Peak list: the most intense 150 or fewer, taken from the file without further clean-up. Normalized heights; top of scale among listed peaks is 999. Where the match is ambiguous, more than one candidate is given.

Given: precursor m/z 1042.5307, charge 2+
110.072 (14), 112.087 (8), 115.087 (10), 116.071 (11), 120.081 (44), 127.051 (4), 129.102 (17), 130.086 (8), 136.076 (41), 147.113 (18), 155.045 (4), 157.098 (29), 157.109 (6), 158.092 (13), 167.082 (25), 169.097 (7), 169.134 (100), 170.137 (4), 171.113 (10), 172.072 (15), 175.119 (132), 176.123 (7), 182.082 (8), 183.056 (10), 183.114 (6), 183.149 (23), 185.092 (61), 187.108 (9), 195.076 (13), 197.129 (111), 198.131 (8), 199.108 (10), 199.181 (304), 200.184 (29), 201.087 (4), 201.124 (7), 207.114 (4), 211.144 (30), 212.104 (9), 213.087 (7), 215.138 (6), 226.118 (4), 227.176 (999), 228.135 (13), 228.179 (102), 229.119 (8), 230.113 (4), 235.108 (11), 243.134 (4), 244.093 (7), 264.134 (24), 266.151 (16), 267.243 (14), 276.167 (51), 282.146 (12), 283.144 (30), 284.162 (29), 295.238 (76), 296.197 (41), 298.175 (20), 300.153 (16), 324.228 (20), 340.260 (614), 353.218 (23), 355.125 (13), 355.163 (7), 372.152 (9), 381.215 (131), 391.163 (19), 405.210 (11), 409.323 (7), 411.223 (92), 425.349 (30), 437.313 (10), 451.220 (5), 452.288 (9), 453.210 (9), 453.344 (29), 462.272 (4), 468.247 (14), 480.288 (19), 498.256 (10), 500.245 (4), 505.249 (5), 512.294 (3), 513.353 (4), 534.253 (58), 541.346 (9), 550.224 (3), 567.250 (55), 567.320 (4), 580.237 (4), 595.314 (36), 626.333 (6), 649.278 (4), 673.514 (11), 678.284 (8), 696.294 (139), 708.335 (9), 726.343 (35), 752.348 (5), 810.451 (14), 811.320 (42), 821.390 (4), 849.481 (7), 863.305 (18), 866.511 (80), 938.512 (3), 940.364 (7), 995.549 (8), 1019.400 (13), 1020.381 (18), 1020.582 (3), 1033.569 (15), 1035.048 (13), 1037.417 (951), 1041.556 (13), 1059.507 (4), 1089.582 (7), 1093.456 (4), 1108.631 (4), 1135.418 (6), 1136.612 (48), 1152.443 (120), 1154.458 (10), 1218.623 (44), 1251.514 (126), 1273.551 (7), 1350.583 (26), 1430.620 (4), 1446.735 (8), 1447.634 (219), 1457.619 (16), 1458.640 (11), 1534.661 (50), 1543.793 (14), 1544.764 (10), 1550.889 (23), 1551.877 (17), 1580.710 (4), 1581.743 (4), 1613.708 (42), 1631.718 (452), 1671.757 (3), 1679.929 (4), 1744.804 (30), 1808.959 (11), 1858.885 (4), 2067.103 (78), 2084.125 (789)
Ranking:
* IILLPSPVVDPEDENYDR (confidence 0.99)
Modified residues: none; Precursor mass error: -0.2 ppm; Matched intensity: 72%; Backbone bonds with an ion: 15 of 17; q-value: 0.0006; Observed mass: 2083.047 Da; Order taken from the database: Y16-D17
What each peak is: y1 at 175.119 | y3 at 453.210 | y4 at 567.250 | y5 at 696.294 | y6 at 811.320 | y7 at 940.364 | y8 at 1037.417 | y9 at 1152.443 | y10 at 1251.514 | y11 at 1350.583 | y12 at 1447.634 | y13 at 1534.661 | y14 at 1631.718 | y15 at 1744.804 | b2 at 227.176 | b3 at 340.260 | b4 at 453.344 | y1-H2O at 157.109 | y1-NH3 at 158.092 | y4-NH3 at 550.224 | y5-H2O at 678.284 | y8-H2O at 1019.400 | y8-NH3 at 1020.381 | y9-NH3 at 1135.418 | y12-NH3 at 1430.620 | y14-H2O at 1613.708 | a2 at 199.181 | a4 at 425.349 | int(PS-CO) at 157.098 | int(PS-H2O) at 167.082 | int(PV-CO) at 169.134 | int(LP-CO) at 183.149 | int(PS) at 185.092 | int(PV) at 197.129 | int(LP) at 211.144 | int(DP) at 213.087 | int(EN) at 244.093 | int(PSP-H2O) at 264.134 | int(SPV-H2O) at 266.151 | int(PSP) at 282.146 | int(SPV) at 284.162 | int(PVV) at 296.197 | int(LPS) at 298.175 | int(LLP) at 324.228 | int(PSPV) at 381.215 | int(PVVD) at 411.223 | int(ILLP) at 437.313 | R-NH3 immonium at 112.087 | Y immonium at 136.076 | int(PV-CO) iso1 at 170.137 | y1 iso1 at 176.123 | int(PV) iso1 at 198.131 | a2 iso1 at 200.184 | b2 iso1 at 228.179

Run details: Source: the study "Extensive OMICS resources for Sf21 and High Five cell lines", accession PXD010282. Species listed for the study: Spodoptera frugiperda and Trichoplusia ni. The peptides come from proteins digested with trypsin. The software merged each recognised isotope cluster into one peak at charge 1.